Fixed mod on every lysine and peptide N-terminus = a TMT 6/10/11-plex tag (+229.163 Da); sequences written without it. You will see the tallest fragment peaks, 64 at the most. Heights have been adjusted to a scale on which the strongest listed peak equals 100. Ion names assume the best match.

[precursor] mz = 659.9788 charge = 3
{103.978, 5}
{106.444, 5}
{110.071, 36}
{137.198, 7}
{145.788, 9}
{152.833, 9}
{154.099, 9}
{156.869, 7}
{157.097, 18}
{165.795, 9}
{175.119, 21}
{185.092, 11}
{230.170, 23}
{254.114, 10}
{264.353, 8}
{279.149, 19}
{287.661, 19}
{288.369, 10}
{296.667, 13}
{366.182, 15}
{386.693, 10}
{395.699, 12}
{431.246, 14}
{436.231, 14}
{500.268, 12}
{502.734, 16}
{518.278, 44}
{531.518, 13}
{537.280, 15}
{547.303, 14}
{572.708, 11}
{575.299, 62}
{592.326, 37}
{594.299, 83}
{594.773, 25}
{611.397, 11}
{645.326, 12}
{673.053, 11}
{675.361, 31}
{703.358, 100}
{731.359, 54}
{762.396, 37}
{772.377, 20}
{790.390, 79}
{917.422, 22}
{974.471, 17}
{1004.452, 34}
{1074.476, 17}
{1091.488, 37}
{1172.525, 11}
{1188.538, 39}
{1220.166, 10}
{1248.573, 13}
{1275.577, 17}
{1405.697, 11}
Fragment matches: y1 at 175.119, y4 at 436.231, y5 at 537.280, y6 at 594.299, y7 at 731.359, y7^2+ at 366.182, y9 at 917.422, y10 at 1004.452, y10^2+ at 502.734, y11 at 1091.488, y12 at 1188.538, y12^2+ at 594.773, y13 at 1275.577, b3 at 431.246, b4 at 518.278, b5 at 575.299, b6 at 703.358, b7 at 790.390, b9 at 974.471, b4-18 at 500.268, b7-18 at 772.377, a5 at 547.303, a6 at 675.361, a7 at 762.396, SP-28 internal at 157.097, SP internal at 185.092, immonium H at 110.071, tag ion at 230.170
Top candidate: GSGSGQSPSSGQ[+0.9840]HGTGFGR (secure)
PTMs: deamidation on Q12 | Formula: C77[13C]4H125N26[15N]O31 | Explained intensity: 74% | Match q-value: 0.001 | Source protein: Hornerin (HRNR, Q86YZ3) | Position in protein: 430-448 | Species: Homo sapiens | Measured neutral mass: 1976.915 Da

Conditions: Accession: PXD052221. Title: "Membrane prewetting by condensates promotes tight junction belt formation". This sample is of Canis lupus familiaris origin. The enzyme used for digestion was trypsin. Instrument | Orbitrap Fusion Lumos.